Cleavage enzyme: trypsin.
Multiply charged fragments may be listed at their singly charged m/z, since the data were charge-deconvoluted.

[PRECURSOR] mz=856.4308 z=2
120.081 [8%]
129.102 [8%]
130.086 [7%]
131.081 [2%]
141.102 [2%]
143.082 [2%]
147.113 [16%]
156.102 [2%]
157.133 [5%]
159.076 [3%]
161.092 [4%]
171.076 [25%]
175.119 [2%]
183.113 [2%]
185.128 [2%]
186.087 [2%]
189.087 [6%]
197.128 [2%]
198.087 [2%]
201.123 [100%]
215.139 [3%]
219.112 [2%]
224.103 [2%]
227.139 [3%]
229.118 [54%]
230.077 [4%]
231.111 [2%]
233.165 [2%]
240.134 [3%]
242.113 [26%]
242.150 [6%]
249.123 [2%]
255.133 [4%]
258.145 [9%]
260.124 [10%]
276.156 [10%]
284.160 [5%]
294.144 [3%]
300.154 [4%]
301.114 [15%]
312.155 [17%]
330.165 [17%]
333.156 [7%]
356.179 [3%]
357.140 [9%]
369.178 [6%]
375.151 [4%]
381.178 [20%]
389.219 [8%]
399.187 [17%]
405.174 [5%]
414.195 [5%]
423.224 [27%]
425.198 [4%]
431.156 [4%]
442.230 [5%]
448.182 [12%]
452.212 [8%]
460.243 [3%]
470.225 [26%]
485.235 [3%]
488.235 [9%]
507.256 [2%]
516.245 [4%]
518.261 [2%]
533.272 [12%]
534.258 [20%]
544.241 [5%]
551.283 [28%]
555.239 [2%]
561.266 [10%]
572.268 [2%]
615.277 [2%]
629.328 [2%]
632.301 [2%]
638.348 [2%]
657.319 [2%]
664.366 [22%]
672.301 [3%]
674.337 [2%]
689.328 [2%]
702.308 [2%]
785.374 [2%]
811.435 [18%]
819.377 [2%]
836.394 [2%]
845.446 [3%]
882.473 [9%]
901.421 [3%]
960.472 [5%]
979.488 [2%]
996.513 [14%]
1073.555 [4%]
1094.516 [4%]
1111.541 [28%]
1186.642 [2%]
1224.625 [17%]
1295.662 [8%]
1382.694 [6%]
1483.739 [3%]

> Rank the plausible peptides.
#1 DITSAIDNAFIQFEK (99%)

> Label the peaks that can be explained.
201.123 a2
229.118 b2
1111.541 y9
551.283 y4
423.224 y3
242.113 int. TSA-H2O
470.225 b5-H2O
171.076 int. TS-H2O
664.366 y5
534.258 y4-NH3
811.435 y6
399.187 b4-H2O
330.165 b3
1224.625 y10
312.155 b3-H2O
147.113 y1
301.114 int. DNA
996.513 y8
448.182 int. DNAF
533.272 y4-H2O
260.124 int. TSA
276.156 y2
882.473 y7
488.235 b5
258.145 y2-H2O
129.102 y1-H2O
120.081 imm(F)
1295.662 y11
389.219 int. FIQ
130.086 y1-NH3
333.156 int. NAF
242.150 int. IQ
1382.694 y12
189.087 int. TS
405.174 int. QFE
157.133 int. AI-CO
414.195 int. AIDN
300.154 int. AID
161.092 int. TS-CO
1094.516 y9-NH3
230.077 int. DN
215.139 int. IT
901.421 b9
159.076 int. SA
1483.739 y13
460.243 a5
185.128 int. AI
131.081 int. SA-CO
186.087 int. NA
197.128 int. IT-H2O
979.488 y8-NH3
518.261 int. IQFE
219.112 int. AF

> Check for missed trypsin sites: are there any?
No.

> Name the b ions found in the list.
b2, b3, b5 and b9.

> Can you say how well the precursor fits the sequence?
Error in ppm: +0.3 (calculated m/z 856.4305).

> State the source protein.
SFRICE_007948 (SFRICE_007948, A0A2H1VGZ4, Spodoptera frugiperda), residues 253 to 267; the same sequence is also encoded elsewhere (other genes: 1).